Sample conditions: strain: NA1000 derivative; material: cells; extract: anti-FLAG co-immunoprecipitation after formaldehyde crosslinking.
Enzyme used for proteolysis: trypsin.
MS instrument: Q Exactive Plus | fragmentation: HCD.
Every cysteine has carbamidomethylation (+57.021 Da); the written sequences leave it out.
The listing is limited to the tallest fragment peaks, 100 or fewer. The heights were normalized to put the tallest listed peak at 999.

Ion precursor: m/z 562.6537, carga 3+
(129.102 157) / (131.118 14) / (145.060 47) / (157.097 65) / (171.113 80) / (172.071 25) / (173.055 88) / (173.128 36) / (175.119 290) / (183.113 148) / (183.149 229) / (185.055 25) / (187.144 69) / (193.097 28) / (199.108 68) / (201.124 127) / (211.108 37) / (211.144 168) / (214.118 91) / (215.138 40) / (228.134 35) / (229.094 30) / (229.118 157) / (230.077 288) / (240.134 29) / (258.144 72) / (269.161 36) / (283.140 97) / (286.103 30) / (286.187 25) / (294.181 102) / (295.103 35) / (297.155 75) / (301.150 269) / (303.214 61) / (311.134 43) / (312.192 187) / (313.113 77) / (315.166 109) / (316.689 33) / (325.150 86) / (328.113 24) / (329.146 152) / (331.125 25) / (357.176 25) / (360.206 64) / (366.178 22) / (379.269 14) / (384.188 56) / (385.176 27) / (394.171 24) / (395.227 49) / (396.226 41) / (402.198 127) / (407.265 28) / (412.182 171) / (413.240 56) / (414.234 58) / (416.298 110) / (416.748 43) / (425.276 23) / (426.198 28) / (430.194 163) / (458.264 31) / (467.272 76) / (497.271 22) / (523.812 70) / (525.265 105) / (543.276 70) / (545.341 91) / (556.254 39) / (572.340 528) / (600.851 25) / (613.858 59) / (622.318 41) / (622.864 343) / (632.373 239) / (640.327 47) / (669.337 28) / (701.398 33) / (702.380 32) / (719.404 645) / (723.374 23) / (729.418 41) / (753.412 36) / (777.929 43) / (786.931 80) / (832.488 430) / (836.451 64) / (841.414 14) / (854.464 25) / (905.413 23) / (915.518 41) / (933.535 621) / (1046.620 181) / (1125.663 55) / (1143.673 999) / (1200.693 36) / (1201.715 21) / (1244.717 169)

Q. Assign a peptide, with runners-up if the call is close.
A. LN[+0.9840]GGVTPLTLSSELKR
Estimated probability: 99%

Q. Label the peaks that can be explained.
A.
mz,ion
129.102,int. GV-CO
145.060,int. N[+0.9840]G-CO
157.097,int. GV
171.113,int. TP-CO
173.055,int. N[+0.9840]G
175.119,y(1)
183.149,int. PL-CO
187.144,int. LT-CO
199.108,int. TP
201.124,a(2)
211.108,b(2)-H2O
211.144,int. PL
214.118,int. GGV
215.138,int. LT
229.118,b(2)
230.077,int. N[+0.9840]GG
258.144,a(3)
286.187,y(2)-NH3
294.181,int. TPL-H2O
303.214,y(2)
312.192,int. TPL
315.166,int. GGVT
316.689,y(5)^2
325.150,b(4)-H2O
329.146,int. N[+0.9840]GGV
360.206,y(6)^2
413.240,int. TPLT
416.298,y(3)
416.748,y(7)^2
425.276,int. PLTL
458.264,y(8)-H2O^2
467.272,y(8)^2
523.812,y(9)^2
525.265,b(6)-H2O
543.276,b(6)
545.341,y(4)
572.340,y(10)^2
613.858,y(11)-H2O^2
622.318,b(7)-H2O
622.864,y(11)^2
632.373,y(5)
640.327,b(7)
701.398,y(6)-H2O
702.380,y(6)-NH3
719.404,y(6)
729.418,y(14)^2
753.412,b(8)
777.929,y(15)-H2O^2
786.931,y(15)^2
832.488,y(7)
836.451,b(9)-H2O
854.464,b(9)
915.518,y(8)-H2O
933.535,y(8)
1046.620,y(9)
1125.663,y(10)-H2O
1143.673,y(10)
1244.717,y(11)